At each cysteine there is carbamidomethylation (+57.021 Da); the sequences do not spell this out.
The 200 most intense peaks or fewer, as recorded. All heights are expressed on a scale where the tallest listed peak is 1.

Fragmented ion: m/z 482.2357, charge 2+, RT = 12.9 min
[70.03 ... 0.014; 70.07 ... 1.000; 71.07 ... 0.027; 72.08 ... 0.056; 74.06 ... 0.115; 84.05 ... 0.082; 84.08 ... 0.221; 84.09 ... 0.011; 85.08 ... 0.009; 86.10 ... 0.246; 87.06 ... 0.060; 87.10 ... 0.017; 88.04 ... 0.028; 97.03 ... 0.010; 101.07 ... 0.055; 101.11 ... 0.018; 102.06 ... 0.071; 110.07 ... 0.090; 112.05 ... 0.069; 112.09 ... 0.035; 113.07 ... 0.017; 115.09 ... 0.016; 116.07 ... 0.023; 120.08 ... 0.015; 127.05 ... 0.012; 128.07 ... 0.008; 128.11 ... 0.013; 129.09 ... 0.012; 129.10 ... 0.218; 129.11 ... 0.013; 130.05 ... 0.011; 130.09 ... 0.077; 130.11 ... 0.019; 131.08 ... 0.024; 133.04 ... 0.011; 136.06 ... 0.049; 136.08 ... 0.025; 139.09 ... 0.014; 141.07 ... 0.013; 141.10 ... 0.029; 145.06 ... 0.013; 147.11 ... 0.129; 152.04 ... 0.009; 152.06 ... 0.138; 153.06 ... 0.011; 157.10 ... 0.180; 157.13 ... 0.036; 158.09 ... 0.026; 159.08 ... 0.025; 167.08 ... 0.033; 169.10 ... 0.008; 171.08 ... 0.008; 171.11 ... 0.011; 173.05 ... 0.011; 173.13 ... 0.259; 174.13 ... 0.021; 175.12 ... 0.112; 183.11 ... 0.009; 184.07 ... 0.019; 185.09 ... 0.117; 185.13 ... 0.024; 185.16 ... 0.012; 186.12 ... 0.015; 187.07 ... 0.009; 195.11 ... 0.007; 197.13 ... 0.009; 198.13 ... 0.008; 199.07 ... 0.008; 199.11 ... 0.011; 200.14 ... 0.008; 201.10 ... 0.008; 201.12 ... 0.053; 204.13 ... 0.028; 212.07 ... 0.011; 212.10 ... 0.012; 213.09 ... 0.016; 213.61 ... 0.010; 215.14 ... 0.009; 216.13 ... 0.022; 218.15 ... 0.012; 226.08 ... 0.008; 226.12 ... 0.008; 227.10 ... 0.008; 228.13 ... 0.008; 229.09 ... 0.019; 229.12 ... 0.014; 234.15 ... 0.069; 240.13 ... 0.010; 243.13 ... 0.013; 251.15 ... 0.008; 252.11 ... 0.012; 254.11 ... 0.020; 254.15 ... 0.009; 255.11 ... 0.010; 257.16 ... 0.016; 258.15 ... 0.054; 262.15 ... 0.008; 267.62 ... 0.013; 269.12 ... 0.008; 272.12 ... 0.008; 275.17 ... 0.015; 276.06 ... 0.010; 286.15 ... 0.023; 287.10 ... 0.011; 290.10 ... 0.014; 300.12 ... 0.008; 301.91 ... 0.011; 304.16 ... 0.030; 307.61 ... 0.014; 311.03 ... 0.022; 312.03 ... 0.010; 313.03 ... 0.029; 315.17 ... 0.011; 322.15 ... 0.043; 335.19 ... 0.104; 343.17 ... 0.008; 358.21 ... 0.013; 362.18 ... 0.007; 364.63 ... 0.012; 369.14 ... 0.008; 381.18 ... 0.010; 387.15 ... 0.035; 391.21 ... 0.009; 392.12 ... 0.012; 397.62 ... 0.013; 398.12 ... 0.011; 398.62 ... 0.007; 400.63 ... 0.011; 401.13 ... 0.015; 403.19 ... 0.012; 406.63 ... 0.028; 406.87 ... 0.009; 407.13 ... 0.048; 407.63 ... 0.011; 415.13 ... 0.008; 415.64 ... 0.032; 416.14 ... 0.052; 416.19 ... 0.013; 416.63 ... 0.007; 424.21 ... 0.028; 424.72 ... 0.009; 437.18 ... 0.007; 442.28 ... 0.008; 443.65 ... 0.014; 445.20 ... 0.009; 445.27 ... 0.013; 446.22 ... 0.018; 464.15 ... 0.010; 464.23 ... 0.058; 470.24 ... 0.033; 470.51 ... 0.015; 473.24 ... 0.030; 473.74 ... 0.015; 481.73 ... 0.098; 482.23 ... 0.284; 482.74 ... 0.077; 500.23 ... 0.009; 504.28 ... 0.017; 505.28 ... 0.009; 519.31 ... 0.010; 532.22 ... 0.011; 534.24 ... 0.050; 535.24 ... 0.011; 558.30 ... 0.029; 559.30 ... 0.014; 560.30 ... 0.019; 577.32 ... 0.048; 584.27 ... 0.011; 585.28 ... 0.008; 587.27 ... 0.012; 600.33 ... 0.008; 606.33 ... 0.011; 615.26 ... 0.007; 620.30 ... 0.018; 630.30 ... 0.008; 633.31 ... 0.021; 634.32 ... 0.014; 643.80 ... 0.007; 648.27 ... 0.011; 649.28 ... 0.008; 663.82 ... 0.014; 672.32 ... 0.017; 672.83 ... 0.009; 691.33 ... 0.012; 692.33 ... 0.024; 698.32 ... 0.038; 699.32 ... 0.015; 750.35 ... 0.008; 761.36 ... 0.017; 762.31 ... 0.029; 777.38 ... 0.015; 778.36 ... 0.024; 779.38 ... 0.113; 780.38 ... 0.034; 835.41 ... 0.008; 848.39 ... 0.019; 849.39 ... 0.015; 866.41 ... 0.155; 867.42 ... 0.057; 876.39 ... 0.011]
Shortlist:
- PSSDLETSK [almost certain, 99%]
PTMs: none | Backbone bonds with an ion: 7 of 8 | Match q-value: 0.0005 | Protein match: Protein FAM114A2 (FAM114A2, Q9NRY5) | Stretches of unproven order: L5-E6
Assignments: 70.07 Imm-P | 86.10 Imm-L/I | 84.08 Imm-K-NH3 | 129.10 y1-H2O | 157.10 a2 | 866.41 y8 | 147.11 y1 | 185.09 b2 | 74.06 Imm-T | 779.38 y7 | 335.19 y3 | 84.05 Imm-E-H2O | 130.09 y1-NH3 | 102.06 Imm-E | 234.15 y2 | 867.42 y8 iso1 | 201.12 int(DL-CO) | 577.32 y5 | 387.15 b4 | 780.38 y7 iso1 | 167.08 b2-H2O | 88.04 Imm-D | 71.07 Imm-P iso1 | 216.13 y2-H2O | 254.11 b3-H2O | 101.11 Imm-K | 761.36 y7-H2O | 87.10 Imm-L/I iso1 | 229.12 int(DL) | 290.10 int(SSD) | 243.13 int(LE) | 381.18 y7-H2O 2+ | 445.20 int(SDLE) | 215.14 int(LE-CO) | 85.08 Imm-K-NH3 iso1 | 369.14 b4-H2O | 272.12 b3

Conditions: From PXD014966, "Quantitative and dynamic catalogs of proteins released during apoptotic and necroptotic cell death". Species of origin: Homo sapiens. Experimental condition: treatment: vehicle (DMSO); time: 7 h; method: label-free. Protein cleavage by trypsin. Fragmentation | HCD.